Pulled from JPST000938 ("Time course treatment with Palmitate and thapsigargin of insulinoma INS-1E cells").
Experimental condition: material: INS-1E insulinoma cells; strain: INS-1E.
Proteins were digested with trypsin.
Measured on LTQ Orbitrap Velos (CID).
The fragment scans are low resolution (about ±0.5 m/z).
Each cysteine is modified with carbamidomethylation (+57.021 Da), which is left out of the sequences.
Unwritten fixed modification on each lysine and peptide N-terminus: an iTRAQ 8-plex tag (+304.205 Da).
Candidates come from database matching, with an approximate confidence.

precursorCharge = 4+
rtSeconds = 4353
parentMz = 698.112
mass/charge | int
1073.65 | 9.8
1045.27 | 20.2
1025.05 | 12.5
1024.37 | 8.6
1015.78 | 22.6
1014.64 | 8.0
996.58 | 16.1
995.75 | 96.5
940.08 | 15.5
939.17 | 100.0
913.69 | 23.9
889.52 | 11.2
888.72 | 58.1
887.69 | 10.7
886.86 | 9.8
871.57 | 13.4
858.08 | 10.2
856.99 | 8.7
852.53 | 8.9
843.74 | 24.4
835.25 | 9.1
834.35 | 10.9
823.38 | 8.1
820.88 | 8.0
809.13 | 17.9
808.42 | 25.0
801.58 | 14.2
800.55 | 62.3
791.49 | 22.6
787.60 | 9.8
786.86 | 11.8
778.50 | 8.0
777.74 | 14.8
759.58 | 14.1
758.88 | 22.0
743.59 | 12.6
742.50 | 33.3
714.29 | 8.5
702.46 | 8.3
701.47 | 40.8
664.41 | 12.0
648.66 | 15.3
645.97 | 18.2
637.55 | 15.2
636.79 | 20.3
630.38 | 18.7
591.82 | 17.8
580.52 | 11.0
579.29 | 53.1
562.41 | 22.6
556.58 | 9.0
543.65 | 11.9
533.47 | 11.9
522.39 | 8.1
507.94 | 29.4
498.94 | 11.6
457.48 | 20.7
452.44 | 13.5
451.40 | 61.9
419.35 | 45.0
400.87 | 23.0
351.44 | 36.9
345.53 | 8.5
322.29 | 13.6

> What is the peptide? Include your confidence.
NPNAVLTCVDDSLSQEYQK
Match confidence: 99%

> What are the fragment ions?
939.17 (y13^2), 995.75 (y14^2), 800.55 (b5), 451.40 (y1), 888.72 (y12^2), 579.29 (y2), 419.35 (b1), 701.47 (b4 or y9^2), 351.44 (b4^2), 742.50 (y3), 808.42 (y11^2), 913.69 (b6), 562.41 (y2-NH3), 758.88 (y10^2), 1045.27 (y15^2), 630.38 (b3), 801.58 (b5+i), 452.44 (y1+i), 871.57 (y4), 743.59 (y3+i), 852.53 (b13^2), 1014.64 (b7)

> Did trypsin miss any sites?
The peptide contains none.